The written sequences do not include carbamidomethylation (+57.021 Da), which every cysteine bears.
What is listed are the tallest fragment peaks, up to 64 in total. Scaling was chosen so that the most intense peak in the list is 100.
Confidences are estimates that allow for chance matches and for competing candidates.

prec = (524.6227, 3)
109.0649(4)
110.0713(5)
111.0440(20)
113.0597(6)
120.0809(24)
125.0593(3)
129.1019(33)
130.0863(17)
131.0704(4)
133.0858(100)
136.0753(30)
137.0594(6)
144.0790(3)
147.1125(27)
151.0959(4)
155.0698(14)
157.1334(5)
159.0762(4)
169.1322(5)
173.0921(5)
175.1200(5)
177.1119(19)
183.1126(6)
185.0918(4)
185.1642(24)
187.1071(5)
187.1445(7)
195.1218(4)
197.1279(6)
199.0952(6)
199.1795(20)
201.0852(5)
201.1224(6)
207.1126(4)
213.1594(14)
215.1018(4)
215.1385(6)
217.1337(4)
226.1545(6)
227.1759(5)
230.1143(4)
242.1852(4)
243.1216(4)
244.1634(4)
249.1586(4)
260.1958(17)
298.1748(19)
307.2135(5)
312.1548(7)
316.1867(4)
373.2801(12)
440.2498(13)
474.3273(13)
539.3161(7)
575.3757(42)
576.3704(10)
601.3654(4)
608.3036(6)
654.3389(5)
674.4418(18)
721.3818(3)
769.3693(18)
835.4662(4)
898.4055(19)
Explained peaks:
147.1125 y1+ +K
260.1958 y2+ +L
373.2801 y3+ +L
187.1445 y3++
474.3273 y4+ +T
575.3757 y5+ +T
674.4418 y6+ +V
226.1545 b2+ +KP
440.2498 b4+ +VD
539.3161 b5+ +V
654.3389 b6+ +D
769.3693 b7+ +D
898.4055 b8+ +E
129.1019 y1-H2O+
130.0863 y1-NH3+
242.1852 y2-H2O+
307.2135 b3-H2O+
298.1748 internal-TTL-H2O
312.1548 internal-PVD
316.1867 internal-TTL
576.3704 y5+ isotope
Rank 1: KPVDVDDEVTTLLK
P(correct): 99%
PTMs: none | Precursor mass error: +0.6 ppm | Intensity explained: 42% | Backbone bonds with an ion: 11 of 13 | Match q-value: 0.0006 | Precursor neutral mass: 1570.846 Da | Residues the ladder does not order: K1-P2, V3-D4

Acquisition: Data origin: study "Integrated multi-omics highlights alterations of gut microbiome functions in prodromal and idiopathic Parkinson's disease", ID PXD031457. Proteins were digested with trypsin. Tandem mass spectra were obtained on Q Exactive HF.